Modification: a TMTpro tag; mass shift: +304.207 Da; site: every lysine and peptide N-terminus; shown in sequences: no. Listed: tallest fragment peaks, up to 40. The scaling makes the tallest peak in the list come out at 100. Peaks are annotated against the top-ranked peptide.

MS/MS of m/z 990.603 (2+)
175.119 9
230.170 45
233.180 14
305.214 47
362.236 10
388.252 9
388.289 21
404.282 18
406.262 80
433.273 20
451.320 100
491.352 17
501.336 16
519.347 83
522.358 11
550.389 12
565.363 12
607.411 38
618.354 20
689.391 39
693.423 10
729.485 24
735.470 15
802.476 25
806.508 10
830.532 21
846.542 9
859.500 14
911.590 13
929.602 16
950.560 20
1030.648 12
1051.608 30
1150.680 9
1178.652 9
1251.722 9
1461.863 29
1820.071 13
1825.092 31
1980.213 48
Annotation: 305.214 = whole tag | 406.262 = b1+ | 451.320 = y1+ | 491.352 = a2+ | 501.336 = b2-H2O+ | 519.347 = b2+ | 550.389 = y2+ | 607.411 = y3+ | 729.485 = b4+ | 735.470 = y4+ | 830.532 = b5+ | 911.590 = b6-H2O+ | 929.602 = b6+ | 950.560 = y6+ | 1030.648 = b7+ | 1051.608 = y7+ | 1150.680 = y8+ | 1251.722 = y9+ | 1461.863 = y11+ | 1980.213 = precursor+
Ranked matches:
* TLPLTVTSQQGVK (confident, 99%)
Modified residues: only the fixed ones; Formula: C76[13C]14H156N18[15N]4O26; Calculated mass: 1979.1912 Da; Share of listed intensity explained: 65%; Cleavages seen: 10 of 12; Precursor neutral mass: 1979.191 Da; Peptide ends: one end was not made by the enzyme

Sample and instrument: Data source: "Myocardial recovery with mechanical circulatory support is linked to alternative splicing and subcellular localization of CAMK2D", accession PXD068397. The sample was obtained from Homo sapiens. Enzymatic digestion was performed using trypsin. The instrument used was Q Exactive HF-X. The software merged each recognised isotope cluster into one peak at charge 1.